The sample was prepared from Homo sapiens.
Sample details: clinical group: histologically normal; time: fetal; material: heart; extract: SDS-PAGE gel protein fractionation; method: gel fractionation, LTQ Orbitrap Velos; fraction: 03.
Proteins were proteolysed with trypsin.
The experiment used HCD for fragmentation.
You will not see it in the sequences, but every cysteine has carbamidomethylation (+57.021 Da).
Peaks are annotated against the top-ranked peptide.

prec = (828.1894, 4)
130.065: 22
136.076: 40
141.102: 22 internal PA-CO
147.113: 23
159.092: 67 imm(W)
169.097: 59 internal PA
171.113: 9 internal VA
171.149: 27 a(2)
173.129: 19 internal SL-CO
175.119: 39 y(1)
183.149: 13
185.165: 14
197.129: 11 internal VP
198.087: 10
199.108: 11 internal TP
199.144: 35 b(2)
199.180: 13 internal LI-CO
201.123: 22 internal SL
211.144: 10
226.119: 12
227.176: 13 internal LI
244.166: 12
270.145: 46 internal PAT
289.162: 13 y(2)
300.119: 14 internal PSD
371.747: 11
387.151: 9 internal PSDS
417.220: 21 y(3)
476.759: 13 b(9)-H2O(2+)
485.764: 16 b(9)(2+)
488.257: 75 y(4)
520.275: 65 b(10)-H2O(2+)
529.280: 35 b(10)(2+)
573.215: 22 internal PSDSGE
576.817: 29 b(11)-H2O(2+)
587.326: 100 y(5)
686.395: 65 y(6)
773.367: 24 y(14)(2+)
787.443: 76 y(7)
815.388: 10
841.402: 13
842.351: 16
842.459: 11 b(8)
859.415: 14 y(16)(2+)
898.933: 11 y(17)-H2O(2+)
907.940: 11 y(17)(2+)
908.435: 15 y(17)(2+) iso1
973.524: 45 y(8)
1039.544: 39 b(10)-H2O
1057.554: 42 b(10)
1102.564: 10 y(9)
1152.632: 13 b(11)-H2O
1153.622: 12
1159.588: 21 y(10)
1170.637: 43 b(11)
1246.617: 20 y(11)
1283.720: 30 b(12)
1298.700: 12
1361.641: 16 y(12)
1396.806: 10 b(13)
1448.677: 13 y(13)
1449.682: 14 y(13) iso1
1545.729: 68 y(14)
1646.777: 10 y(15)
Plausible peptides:
1. VVIKEDGTQSLIIVPATPSDSGEWTVVAQNR [near certain, 99%]
Modified residues: none | Monoisotopic mass: 3308.7252 Da | Precursor mass error: +1.0 ppm | Taxon: Homo sapiens | Neutral mass: 3308.728 Da